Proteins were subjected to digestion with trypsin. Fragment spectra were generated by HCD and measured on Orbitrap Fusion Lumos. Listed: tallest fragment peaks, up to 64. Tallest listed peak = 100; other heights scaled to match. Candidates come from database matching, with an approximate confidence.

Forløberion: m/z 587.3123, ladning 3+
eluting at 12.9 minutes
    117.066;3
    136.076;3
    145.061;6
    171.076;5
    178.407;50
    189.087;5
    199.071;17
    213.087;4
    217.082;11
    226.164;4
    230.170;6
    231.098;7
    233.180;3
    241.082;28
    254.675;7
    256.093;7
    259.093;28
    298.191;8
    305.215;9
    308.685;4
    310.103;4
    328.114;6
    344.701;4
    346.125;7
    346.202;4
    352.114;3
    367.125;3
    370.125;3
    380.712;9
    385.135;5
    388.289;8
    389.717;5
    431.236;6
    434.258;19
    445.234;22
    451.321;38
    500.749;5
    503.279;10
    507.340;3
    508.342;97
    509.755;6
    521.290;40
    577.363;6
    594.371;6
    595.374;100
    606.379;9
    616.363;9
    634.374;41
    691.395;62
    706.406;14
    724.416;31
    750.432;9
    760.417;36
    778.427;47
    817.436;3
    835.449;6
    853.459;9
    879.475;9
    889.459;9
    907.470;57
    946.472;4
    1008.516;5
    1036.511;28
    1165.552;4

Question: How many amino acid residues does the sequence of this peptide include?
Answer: It has 11 residues.

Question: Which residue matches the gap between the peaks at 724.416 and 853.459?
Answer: Between the peaks lies a gap of 129.043, matching glutamate (E), for which the residue mass is 129.043.

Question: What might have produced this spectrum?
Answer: (tmtpro)-ESLGSEEESGK(tmtpro), probability 0.99

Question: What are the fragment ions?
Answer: {"internal GS-CO": 117.07, "internal GS": 145.06, "internal SE-CO": 189.09, "internal SE-H2O": 199.07, "internal SE": 217.08, "y1^2": 226.16, "internal EE-CO": 231.10, "internal EE-H2O": 241.08, "y2^2": 254.68, "internal EE": 259.09, "y3^2": 298.19, "intact tag": 305.22, "internal SEE-H2O": 328.11, "internal SEE": 346.13, "b1": 434.26, "y1": 451.32, "b2-H2O": 503.28, "y2": 508.34, "b2": 521.29, "y3-H2O": 577.36, "y3": 595.37, "a3": 606.38, "b3-H2O": 616.36, "b3": 634.37, "b4": 691.40, "y4-H2O": 706.41, "y4": 724.42, "a5": 750.43, "b5-H2O": 760.42, "b5": 778.43, "y5-H2O": 835.45, "y5": 853.46, "a6": 879.48, "b6-H2O": 889.46, "b6": 907.47, "a7": 1008.52, "b7": 1036.51, "b8": 1165.55}